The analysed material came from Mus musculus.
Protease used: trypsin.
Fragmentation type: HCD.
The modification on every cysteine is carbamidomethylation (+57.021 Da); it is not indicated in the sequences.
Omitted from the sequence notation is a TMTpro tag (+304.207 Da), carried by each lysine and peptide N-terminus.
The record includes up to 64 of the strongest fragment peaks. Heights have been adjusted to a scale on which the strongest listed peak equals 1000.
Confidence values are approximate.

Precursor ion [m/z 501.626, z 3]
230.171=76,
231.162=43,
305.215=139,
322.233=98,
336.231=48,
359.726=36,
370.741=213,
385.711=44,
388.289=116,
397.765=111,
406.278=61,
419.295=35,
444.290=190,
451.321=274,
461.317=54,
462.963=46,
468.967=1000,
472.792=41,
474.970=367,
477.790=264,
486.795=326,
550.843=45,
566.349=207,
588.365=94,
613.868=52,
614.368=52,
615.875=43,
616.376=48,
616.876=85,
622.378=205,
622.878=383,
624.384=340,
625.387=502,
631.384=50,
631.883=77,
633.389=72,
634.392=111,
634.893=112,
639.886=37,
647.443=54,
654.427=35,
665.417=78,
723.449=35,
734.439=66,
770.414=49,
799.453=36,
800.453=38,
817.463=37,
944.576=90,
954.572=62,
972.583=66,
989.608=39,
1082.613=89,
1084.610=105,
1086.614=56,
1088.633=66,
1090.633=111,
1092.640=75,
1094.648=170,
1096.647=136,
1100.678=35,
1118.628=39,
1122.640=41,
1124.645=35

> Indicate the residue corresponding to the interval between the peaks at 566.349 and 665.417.
The step is 99.068; valine (V) has residue mass 99.068 and matches it.

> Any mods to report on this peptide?
The answer is yes: phosphorylation on S4.

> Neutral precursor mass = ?
Evaluating 3 × (m/z − 1.00728) gives 1501.856 Da.

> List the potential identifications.
- RPLS(ph)VDK - 99%

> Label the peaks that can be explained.
m/z 231.162: b1 2+
m/z 305.215: intact tag
m/z 336.231: b3 2+
m/z 370.741: b4-H3PO4 2+
m/z 451.321: y1
m/z 461.317: b1
m/z 468.967: precursor-H3PO4 3+
m/z 472.792: y6-H3PO4 2+
m/z 477.790: b6-H3PO4 2+
m/z 566.349: y2
m/z 654.427: b3-NH3
m/z 665.417: y3
m/z 734.439: y4-H3PO4
m/z 944.576: y6-H3PO4
m/z 954.572: b6-H3PO4

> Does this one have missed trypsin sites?
None.

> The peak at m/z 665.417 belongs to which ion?
m/z 665.417 is assigned as y3, that is, the last 3 residues (VDK), charge 1+.